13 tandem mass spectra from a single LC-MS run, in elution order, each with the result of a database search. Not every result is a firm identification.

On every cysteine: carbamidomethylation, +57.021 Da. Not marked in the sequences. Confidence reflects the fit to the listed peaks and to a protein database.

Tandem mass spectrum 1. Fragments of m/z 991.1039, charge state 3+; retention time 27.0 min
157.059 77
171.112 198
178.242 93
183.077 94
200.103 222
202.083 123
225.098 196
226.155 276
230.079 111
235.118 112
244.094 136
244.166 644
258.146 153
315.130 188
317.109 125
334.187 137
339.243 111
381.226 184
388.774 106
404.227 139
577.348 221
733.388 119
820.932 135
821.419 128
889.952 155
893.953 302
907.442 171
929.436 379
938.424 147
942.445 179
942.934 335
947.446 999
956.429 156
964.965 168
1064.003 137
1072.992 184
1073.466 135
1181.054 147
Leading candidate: AVSNDNEDTNGDGVHEITSRDS(+79.97)PVHPK picked at isotope +1 (confidence 45%); or AVSNDNEDTNGDGVHEITS(+79.97)RDSPVHPK picked at isotope +1 (confidence 5%)
Positional isomers that this scan does not fully resolve.
Neutral mass: 2970.290 Da (M+1 peak)
Identified fragments under the best match: y(2) = 244.166, y(3) = 381.226, y(5) = 577.348, b(2) = 171.112, b(3) = 258.146, y(2)-18 = 226.155, y(15)-98^2 = 820.932, internal GDG = 230.079, internal SND = 317.109, internal PVH = 334.187

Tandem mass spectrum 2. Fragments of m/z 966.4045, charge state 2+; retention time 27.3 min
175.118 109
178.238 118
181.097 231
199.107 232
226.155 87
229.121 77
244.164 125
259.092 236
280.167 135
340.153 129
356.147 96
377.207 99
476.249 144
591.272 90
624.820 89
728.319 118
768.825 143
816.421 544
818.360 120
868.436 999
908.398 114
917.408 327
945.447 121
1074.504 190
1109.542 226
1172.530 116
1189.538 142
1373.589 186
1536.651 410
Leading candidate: PTVYS(+79.97)DDEEPKDETAR (confidence 99%)
Neutral mass: 1930.794 Da; Stretches of unproven order: P1-T2, V3-D6, P10-K11, E13-A15
Identified fragments: y(1) = 175.118, y(4) = 476.249, y(5) = 591.272, y(7) = 816.421, y(9) = 1074.504, y(10) = 1189.538, b(2) = 199.107, y(12)-98 = 1373.589, y(13)-98 = 1536.651, y(13)-98^2 = 768.825, y(14)-98^2 = 818.360, b(2)-18 = 181.097, b(3)-18 = 280.167, p-98^2 = 917.408, internal PK = 226.155, internal EE = 259.092, internal EEP = 356.147

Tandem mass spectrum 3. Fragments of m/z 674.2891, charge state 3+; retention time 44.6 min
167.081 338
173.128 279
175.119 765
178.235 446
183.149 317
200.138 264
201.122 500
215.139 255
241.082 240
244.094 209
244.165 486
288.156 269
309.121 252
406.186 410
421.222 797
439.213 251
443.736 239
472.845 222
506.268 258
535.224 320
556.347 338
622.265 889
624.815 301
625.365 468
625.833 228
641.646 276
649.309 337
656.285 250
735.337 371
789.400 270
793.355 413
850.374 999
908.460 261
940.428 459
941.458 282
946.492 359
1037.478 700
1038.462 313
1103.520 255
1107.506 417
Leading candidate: ESQGS(+79.97)VSSAGSLDLSEACR picked at isotope +1 (confidence 30%); or ES(+79.97)QGSVSSAGSLDLSEACR picked at isotope +1 (confidence 25%); or ESQGSVS(+79.97)SAGSLDLSEACR picked at isotope +1 (confidence 25%); or ESQGSVSS(+79.97)AGSLDLSEACR picked at isotope +1 (confidence 10%)
Positional isomers that this scan does not fully resolve.
Neutral mass: 2019.845 Da (M+1 peak)
Identified fragments under the best match: y(1) = 175.119, y(3) = 406.186, y(4) = 535.224, y(5) = 622.265, y(6) = 735.337, y(7) = 850.374, y(10) = 1107.506

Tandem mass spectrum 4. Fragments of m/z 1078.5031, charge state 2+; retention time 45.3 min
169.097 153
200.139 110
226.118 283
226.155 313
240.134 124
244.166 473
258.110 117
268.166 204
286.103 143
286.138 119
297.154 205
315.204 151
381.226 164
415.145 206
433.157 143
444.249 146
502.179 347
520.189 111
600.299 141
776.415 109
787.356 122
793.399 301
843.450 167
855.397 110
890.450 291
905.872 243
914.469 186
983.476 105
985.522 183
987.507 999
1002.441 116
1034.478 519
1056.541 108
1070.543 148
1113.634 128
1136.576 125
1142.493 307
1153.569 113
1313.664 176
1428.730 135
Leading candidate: EAEDGPAGRAVDSGGQGAAAAAAR picked at isotope +1 (confidence 55%)
Neutral mass: 2154.992 Da (M+1 peak)
Identified fragments: y(10) = 843.450, y(12) = 987.507, y(16) = 1428.730, b(5) = 502.179

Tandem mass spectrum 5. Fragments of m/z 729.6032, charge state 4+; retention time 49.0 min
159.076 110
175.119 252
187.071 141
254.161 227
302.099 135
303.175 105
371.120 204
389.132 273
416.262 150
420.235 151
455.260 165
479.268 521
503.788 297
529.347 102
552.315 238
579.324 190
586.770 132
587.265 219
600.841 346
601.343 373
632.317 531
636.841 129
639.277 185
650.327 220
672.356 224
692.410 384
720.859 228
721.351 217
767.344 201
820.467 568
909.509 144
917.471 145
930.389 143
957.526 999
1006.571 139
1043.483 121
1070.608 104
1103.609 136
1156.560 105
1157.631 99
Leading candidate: S(+79.97)KGSLEITESQSADAEPPPPPKPDLSR picked at isotope +2 (confidence 35%); or SKGS(+79.97)LEITESQSADAEPPPPPKPDLSR picked at isotope +2 (confidence 10%); or SKGSLEITES(+79.97)QSADAEPPPPPKPDLSR picked at isotope +2 (confidence 5%); or SKGSLEIT(+79.97)ESQSADAEPPPPPKPDLSR picked at isotope +2 (confidence 5%)
Positional isomers that this scan does not fully resolve.
Neutral mass: 2914.384 Da (M+2 peak)
Identified fragments under the best match: y(1) = 175.119, y(8) = 909.509, y(8)^2 = 455.260, y(9) = 1006.571, y(9)^2 = 503.788, y(10) = 1103.609, y(10)^2 = 552.315, y(11)^2 = 600.841, y(11)^2 isotope = 601.343

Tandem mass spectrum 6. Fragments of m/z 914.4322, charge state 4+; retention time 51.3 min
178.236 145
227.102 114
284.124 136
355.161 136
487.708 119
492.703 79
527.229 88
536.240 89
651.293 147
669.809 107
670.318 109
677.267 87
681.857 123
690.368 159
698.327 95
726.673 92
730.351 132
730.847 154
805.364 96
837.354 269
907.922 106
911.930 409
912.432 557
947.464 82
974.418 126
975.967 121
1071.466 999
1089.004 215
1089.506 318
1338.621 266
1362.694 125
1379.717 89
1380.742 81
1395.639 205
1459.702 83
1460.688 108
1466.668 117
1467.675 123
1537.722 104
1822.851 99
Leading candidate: QRS(+79.97)LEKGPSLSVDPEGAPSTAAGPGLPHGEGSTACR picked at isotope +1 (confidence 80%); or QRSLEKGPSLS(+79.97)VDPEGAPSTAAGPGLPHGEGSTACR picked at isotope +1 (confidence 5%); or QRSLEKGPS(+79.97)LSVDPEGAPSTAAGPGLPHGEGSTACR picked at isotope +1 (confidence 5%)
Positional isomers that this scan does not fully resolve.
Neutral mass: 3653.700 Da (M+1 peak)
Identified fragments under the best match: y(6) = 651.293, y(8) = 837.354, y(9) = 974.418, y(9)^2 = 487.708, y(10) = 1071.466, y(10)^2 = 536.240, y(13) = 1338.621, y(13)^2 = 669.809, y(14) = 1395.639, y(14)^2 = 698.327, y(15) = 1466.668, y(16) = 1537.722, y(19) = 1822.851, y(19)^2 = 911.930, y(20)^2 = 947.464, y(21)^2 = 975.967, y(23)^2 = 1089.004, b(12) = 1362.694, y(10)-18^2 = 527.229, b(5)-17 = 677.267, b(6)-17 = 805.364, b(13)-98 = 1379.717, b(13)-18 = 1459.702, b(13)-17 = 1460.688, b(13)-98^2 = 690.368, b(13)-18^2 = 730.351, b(13)-17^2 = 730.847, b(17)-17^2 = 907.922, internal PE = 227.102, internal PEG = 284.124, internal PEGA = 355.161, y(19)^2 isotope = 912.432, y(23)^2 isotope = 1089.506, y(15) isotope = 1467.675

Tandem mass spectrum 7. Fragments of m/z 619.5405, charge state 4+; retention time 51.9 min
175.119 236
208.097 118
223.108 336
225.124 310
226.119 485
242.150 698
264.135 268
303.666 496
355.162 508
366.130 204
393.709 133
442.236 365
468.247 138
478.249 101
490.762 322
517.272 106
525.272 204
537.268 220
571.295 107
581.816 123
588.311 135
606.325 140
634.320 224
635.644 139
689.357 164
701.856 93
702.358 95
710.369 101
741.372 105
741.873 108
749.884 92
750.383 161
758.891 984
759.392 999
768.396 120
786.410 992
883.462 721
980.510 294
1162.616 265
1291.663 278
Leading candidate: SNTRDVIPMDTLGPDGY(+79.97)ATVDR picked at isotope +2 (confidence 15%); or SNTRDVIPMDTLGPDGYAT(+79.97)VDR picked at isotope +2 (confidence 10%)
Positional isomers that this scan does not fully resolve.
Neutral mass: 2474.133 Da (M+2 peak)
Identified fragments under the best match: y(1) = 175.119, b(7) = 786.410, b(7)^2 = 393.709, b(8) = 883.462, b(8)^2 = 442.236, b(7)-18 = 768.396

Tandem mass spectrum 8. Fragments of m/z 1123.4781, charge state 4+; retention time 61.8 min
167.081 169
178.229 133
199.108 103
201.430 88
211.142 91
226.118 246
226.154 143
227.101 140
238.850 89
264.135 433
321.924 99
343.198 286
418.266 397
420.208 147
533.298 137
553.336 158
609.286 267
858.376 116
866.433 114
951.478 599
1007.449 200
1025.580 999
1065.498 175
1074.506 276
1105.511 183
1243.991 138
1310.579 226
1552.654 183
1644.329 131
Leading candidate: no confident match
Neutral mass: 4489.883 Da

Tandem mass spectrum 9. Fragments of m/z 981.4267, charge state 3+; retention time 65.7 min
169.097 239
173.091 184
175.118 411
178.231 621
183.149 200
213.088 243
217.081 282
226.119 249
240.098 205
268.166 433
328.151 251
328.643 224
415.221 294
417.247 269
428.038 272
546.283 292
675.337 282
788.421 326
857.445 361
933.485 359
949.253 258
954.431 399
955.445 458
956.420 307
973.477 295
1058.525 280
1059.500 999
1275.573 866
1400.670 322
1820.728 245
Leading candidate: ATLEQPETDEVEQVSESNS(+79.97)IEELER picked at isotope +1 (confidence 80%); or ATLEQPETDEVEQVSES(+79.97)NSIEELER picked at isotope +1 (confidence 5%)
Positional isomers that this scan does not fully resolve.
Neutral mass: 2941.258 Da (M+1 peak)
Identified fragments under the best match: y(1) = 175.118, y(3) = 417.247, y(4) = 546.283, y(5) = 675.337, y(6) = 788.421, b(2) = 173.091, b(4) = 415.221, y(7)-98 = 857.445, y(9)-98 = 1058.525, b(3)-18 = 268.166, internal PET = 328.151

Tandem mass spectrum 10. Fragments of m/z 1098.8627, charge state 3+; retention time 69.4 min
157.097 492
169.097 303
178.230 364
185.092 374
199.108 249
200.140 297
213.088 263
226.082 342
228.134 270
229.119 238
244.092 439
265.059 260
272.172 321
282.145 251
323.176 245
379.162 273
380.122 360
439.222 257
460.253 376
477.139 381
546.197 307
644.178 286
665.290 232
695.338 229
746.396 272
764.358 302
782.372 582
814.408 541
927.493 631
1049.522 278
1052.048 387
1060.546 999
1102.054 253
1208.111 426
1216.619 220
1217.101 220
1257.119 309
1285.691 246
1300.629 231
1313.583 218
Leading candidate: S(+79.97)PPDQSAVPNTPPSTPVKLEEDLPQEPTSR picked at isotope +1 (confidence 40%); or SPPDQSAVPNT(+79.97)PPSTPVKLEEDLPQEPTSR picked at isotope +1 (confidence 25%); or SPPDQS(+79.97)AVPNTPPSTPVKLEEDLPQEPTSR picked at isotope +1 (confidence 20%)
Positional isomers that this scan does not fully resolve.
Neutral mass: 3293.566 Da (M+1 peak)
Identified fragments under the best match: y(4) = 460.253, y(7) = 814.408, y(8) = 927.493, y(19)^2 = 1060.546, y(22)^2 = 1216.619, b(2) = 265.059, b(4) = 477.139, y(22)-17^2 = 1208.111, b(4)-98 = 379.162, b(7)-98 = 665.290, b(8)-98 = 764.358, internal PPS = 282.145

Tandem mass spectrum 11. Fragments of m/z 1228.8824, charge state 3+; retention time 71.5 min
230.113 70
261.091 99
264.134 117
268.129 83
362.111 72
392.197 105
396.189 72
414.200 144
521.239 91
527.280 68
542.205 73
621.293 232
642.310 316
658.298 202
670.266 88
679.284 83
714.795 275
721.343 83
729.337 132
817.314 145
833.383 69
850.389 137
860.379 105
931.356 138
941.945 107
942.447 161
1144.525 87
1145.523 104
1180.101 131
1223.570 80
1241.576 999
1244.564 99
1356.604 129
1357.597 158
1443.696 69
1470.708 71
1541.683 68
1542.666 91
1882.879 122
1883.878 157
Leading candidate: MEPPS(+79.97)PTQEGGPSQNALPSTQLDPGGGLMAHEGGMK picked at isotope +1 (confidence 60%); or MEPPSPTQEGGPS(+79.97)QNALPSTQLDPGGGLMAHEGGMK picked at isotope +1 (confidence 15%); or MEPPSPT(+79.97)QEGGPSQNALPSTQLDPGGGLMAHEGGMK picked at isotope +1 (confidence 10%)
Positional isomers that this scan does not fully resolve.
Neutral mass: 3683.625 Da (M+1 peak)
Identified fragments under the best match: y(4) = 392.197, y(5) = 521.239, y(6) = 658.298, y(7) = 729.337, y(8) = 860.379, y(12) = 1144.525, y(13) = 1241.576, y(13)^2 = 621.293, y(14) = 1356.604, y(19) = 1882.879, y(19)^2 = 941.945, b(2) = 261.091, y(13)-18 = 1223.570, internal TQ = 230.113, internal PPS(+79.97) = 362.111, internal PSTQ = 414.200, internal PSTQL = 527.280, internal PSTQLD = 642.310, y(19)^2 isotope = 942.447, y(12) isotope = 1145.523, y(14) isotope = 1357.597, y(19) isotope = 1883.878

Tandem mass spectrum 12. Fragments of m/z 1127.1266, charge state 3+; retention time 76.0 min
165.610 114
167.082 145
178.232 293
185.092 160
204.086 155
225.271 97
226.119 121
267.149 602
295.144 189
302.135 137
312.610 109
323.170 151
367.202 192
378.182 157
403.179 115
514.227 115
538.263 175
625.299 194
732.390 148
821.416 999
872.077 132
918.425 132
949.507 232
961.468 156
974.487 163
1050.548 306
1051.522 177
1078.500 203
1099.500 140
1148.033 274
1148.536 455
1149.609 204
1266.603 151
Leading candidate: FFT(+79.97)TGS(+79.97)DSESESSLS(+79.97)GEELVTKPVSGNYGK (confidence 10%); or FFT(+79.97)TGS(+79.97)DSESESS(+79.97)LSGEELVTKPVSGNYGK (confidence 10%); or FFT(+79.97)TGS(+79.97)DSES(+79.97)ESSLSGEELVTKPVSGNYGK (confidence 5%); or FFT(+79.97)TGS(+79.97)DSESES(+79.97)SLSGEELVTKPVSGNYGK (confidence 5%)
Positional isomers that this scan does not fully resolve.
Neutral mass: 3378.358 Da
Identified fragments under the best match: y(3) = 367.202, y(5) = 538.263, y(6) = 625.299, y(8) = 821.416, y(9) = 949.507, y(10) = 1050.548, y(11) = 1149.609, b(2) = 295.144, b(3)-98 = 378.182, a(2) = 267.149

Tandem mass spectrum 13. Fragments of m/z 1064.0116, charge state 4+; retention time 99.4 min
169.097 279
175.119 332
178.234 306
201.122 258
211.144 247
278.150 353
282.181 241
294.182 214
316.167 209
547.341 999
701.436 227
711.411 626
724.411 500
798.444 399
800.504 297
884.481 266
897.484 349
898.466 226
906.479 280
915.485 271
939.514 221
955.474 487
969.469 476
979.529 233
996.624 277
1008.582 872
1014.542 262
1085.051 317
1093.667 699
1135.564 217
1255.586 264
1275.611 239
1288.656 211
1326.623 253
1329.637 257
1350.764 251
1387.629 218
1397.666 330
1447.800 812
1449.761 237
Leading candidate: VECTPTPIAPSMLPAFS(+79.97)PAPPTPPTS(+79.97)PPCPPVVLSAAIAR picked at isotope +1 (confidence 45%); or VECTPTPIAPSMLPAFS(+79.97)PAPPT(+79.97)PPTSPPCPPVVLSAAIAR picked at isotope +1 (confidence 20%); or VECTPTPIAPSMLPAFSPAPPT(+79.97)PPTS(+79.97)PPCPPVVLSAAIAR picked at isotope +1 (confidence 10%); or VECTPTPIAPS(+79.97)MLPAFS(+79.97)PAPPTPPTSPPCPPVVLSAAIAR picked at isotope +1 (confidence 10%)
Positional isomers that this scan does not fully resolve.
Neutral mass: 4252.017 Da (M+1 peak)
Identified fragments under the best match: y(1) = 175.119, y(7) = 701.436, y(8) = 800.504, y(10) = 996.624, y(11) = 1093.667, y(11)^2 = 547.341, y(13) = 1350.764, y(14) = 1447.800, y(14)^2 = 724.411, y(18)^2 = 955.474, b(9) = 969.469, b(13) = 1397.666, y(18)-98^2 = 906.479, b(11)-18 = 1135.564, a(2) = 201.122, internal AP = 169.097, internal PI = 211.144, internal PIA = 282.181, internal PPV = 294.182, internal PAF = 316.167

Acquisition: The sample derives from Mus musculus. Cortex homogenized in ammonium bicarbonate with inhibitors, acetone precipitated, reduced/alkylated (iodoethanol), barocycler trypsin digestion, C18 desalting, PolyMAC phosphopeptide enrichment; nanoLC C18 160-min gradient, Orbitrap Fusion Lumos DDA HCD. Experimental condition: strain: C57; material: sensorimotor cortex homogenate; treatment: monomeric alpha-synuclein (control); time: 3 months post-injection; extract: phosphopeptide enrichment (PolyMAC). Digestion: trypsin. How were the spectra acquired? On Orbitrap Fusion Lumos, using HCD.